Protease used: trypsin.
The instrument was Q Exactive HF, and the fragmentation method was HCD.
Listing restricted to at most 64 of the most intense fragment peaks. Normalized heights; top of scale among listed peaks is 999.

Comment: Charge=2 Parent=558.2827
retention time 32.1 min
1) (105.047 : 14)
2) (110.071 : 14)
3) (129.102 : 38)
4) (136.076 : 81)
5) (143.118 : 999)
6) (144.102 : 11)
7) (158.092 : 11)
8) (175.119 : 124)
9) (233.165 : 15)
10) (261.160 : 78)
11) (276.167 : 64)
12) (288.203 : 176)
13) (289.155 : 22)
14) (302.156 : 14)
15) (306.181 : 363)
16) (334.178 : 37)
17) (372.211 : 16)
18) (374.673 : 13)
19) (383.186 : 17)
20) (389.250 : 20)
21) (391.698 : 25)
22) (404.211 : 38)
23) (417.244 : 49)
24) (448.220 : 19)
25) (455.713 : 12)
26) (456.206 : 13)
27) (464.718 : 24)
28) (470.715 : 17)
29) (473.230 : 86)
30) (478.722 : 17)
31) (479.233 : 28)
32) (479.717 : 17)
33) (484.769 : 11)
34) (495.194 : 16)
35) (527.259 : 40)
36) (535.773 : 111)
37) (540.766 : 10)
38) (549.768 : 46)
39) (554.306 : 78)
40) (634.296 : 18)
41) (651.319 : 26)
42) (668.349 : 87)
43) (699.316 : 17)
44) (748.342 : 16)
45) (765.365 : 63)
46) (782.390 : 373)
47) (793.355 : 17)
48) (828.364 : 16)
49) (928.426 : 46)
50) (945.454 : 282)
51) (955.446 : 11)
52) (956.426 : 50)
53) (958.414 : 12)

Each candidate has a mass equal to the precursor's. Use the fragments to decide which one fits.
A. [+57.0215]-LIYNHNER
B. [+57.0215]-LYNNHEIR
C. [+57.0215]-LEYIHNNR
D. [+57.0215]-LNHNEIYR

B, i.e. [+57.0215]-LYNNHEIR.

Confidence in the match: 85%
What each peak is:
- imm. H, 110.07
- imm. Y, 136.08
- a1, 143.12
- y1-17, 158.09
- y1, 175.12
- y2, 288.20
- a2, 306.18
- b2, 334.18
- y6-17(2+), 383.19
- y6(2+), 391.70
- y3, 417.24
- b3, 448.22
- y7-17(2+), 464.72
- y7(2+), 473.23
- int. NNHE, 495.19
- parent-17(2+), 549.77
- y4, 554.31
- y5-17, 651.32
- y5, 668.35
- b5, 699.32
- y6-17, 765.37
- y6, 782.39
- b6, 828.36
- y7-17, 928.43
- y7, 945.45